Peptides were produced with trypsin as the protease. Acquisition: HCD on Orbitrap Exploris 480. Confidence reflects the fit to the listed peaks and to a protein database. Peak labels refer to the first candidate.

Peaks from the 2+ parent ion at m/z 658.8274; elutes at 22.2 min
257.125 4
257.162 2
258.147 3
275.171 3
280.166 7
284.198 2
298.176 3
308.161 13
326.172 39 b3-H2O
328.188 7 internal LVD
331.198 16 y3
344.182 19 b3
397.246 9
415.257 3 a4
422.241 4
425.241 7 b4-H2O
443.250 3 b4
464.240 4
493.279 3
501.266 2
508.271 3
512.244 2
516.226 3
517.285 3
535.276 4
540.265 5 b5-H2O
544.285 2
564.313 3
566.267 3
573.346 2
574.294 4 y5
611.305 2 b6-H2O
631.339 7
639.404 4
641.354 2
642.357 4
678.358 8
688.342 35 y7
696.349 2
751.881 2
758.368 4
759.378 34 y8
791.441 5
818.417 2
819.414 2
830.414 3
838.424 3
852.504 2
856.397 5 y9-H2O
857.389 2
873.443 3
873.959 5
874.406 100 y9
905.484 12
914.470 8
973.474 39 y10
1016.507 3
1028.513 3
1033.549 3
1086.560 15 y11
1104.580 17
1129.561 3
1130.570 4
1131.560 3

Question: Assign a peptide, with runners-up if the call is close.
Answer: ETLVDAGGGWSPK
Confidence: secure
Probable second peptide in the scan: LVAQNLNAAFQK (2+, m/z 658.87): y2 at 275.171 | b3 at 284.198 | y3 at 422.241 | y4 at 493.279 | y5 at 564.313 | y6 at 678.358 | y7 at 791.441 | y8 at 905.484 | y9 at 1033.549 | y10 at 1104.580